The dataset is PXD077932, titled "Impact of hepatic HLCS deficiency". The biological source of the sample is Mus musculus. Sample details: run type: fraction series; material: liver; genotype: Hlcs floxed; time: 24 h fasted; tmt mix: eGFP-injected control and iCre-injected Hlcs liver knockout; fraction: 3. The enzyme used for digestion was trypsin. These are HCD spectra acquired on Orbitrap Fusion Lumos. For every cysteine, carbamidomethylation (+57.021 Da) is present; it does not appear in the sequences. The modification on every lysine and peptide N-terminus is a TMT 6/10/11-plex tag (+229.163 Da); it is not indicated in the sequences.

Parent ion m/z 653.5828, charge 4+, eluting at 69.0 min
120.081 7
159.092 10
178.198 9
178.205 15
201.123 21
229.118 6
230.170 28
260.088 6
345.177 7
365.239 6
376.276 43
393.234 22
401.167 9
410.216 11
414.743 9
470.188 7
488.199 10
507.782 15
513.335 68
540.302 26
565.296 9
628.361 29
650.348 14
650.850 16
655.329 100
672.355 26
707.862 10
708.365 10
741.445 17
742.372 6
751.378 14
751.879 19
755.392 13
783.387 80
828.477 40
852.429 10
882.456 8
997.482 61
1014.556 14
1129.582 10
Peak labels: 120.08: Imm-F, 159.09: Imm-W, 201.12: internal IS, 229.12: internal DI, 230.17: cleaved tag, 260.09: internal SN(deam)G, 365.24: a_1, 376.28: y_1, 393.23: b_1, 401.17: internal N(deam)GLD, 414.74: y_5^2+, 507.78: y_6^2+, 513.34: y_2, 540.30: b_2, 565.30: y_7^2+, 628.36: y_3, 650.35: y_9^2+, 650.85: y_9^2+ isotope, 655.33: b_3, 707.86: y_10^2+, 708.37: y_10^2+ isotope, 741.45: y_4, 742.37: y_11-H2O^2+, 751.38: y_11^2+, 751.88: y_11^2+ isotope, 755.39: a_4, 783.39: b_4, 828.48: y_5, 882.46: b_5, 997.48: b_6, 1014.56: y_6, 1129.58: y_7
Putative peptide: YFDQVDISN(deam)GLDWSLDHK (prob. 0.98)
Modifications: deamidation on N9
Molecular formula: C113[13C]8H177N25[15N]2O37
Calculated mass: 2610.3008 Da
Precursor error: +0.5 ppm
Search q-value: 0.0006
Protein: Regucalcin (Rgn, Q64374)
Location: 146-163
Species: Mus musculus